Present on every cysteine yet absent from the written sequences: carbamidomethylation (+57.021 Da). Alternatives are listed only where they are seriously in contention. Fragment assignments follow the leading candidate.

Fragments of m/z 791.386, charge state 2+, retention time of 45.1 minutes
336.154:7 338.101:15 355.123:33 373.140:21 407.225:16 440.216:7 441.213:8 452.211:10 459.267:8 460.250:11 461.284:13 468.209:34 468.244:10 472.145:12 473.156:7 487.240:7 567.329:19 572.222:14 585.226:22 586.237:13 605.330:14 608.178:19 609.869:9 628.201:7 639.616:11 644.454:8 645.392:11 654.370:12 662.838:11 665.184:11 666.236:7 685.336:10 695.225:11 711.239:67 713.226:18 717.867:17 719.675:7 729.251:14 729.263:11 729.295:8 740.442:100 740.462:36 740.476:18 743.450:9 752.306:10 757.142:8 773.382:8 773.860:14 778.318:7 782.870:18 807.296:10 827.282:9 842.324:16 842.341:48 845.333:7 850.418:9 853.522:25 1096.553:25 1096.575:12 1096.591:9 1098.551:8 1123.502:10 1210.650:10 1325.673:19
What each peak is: 355.123 b3-H2O+, 373.140 b3+, 459.267 y4+, 468.209 b4-H2O+, 472.145 internal-DIY[Phospho], 605.330 y10++, 662.838 y11++, 711.239 b5-H2O+, 717.867 y12-H2O++, 729.251 b5+, 740.442 y7+, 782.870 precursor-NH3++, 842.341 b6+, 853.522 y8+, 1096.553 y9+, 1123.502 b9+
Peptide: EQDIY[Phospho]LPIANVAR
Match probability: 99%
Mods: phosphorylation on Y5
Protein match: Nuclear transcription factor Y subunit beta (NFYB, P25208)
Residues: 54-66

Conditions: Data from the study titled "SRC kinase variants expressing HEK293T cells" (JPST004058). The sample material stems from Homo sapiens. Sample details: strain: HEK293T; material: cell lysate; extract: TiO2 phosphopeptide enrichment. Peptides were produced with trypsin as the protease.